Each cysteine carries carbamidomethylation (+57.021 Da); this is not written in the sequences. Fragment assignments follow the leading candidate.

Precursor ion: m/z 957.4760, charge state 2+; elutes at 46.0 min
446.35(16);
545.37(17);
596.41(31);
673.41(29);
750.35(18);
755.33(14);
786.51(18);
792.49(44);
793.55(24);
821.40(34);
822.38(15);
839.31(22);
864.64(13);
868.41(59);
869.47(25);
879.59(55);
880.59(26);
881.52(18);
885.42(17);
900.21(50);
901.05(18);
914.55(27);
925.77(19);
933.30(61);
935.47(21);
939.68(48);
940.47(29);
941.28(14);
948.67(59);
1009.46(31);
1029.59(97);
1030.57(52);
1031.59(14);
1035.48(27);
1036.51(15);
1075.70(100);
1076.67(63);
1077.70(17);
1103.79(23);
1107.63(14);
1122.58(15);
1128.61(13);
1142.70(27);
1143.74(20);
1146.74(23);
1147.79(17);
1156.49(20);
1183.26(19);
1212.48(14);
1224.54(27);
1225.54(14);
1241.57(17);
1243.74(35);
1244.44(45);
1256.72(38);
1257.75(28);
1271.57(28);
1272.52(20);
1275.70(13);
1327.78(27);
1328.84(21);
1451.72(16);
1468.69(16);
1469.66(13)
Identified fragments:
* 446.35 = y4
* 545.37 = y5 +V
* 673.41 = y6 +Q
* 786.51 = y7 +I
* 914.55 = y8 +Q
* 1029.59 = y9 +D
* 1142.70 = y10 +I
* 1256.72 = y11 +N
* 1327.78 = y12 +A
* 885.42 = b8
* 1128.61 = b10 +DQ
* 1241.57 = b11 +I
* 1468.69 = b13 +QV
* 755.33 = b7-NH3
* 868.41 = b8-NH3
* 1224.54 = b11-NH3
* 1451.72 = b13-NH3
* 948.67 = precursor-H2O(2+)
* 869.47 = b8-NH3 isotope
* 1030.57 = y9 isotope
* 1143.74 = y10 isotope
* 1225.54 = b11-NH3 isotope
* 1257.75 = y11 isotope
* 1328.84 = y12 isotope
* 1469.66 = b13 isotope
First choice: QAEEEANIDQIQVLDAK
Estimated confidence: 99%
PTMs: none
Molecular formula: C80H132N22O32
Matched intensity: 39%
Bond coverage: 9 of 16
From protein: Beta-catenin-like protein 1 N-terminal domain-containing protein (CHLRE_02g093300v5, A0A2K3E1E8)
Residues: 92-108
Organism: Chlamydomonas reinhardtii
Precursor neutral mass: 1912.937 Da

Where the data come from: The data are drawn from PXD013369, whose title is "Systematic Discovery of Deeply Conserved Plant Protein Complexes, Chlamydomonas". The biological material was derived from Chlamydomonas reinhardtii. The sample: run type: fraction series; material: whole cells; fraction: 50. Digest: trypsin. The fragments were produced by CID. The fragment scans are low resolution (about ±0.5 m/z).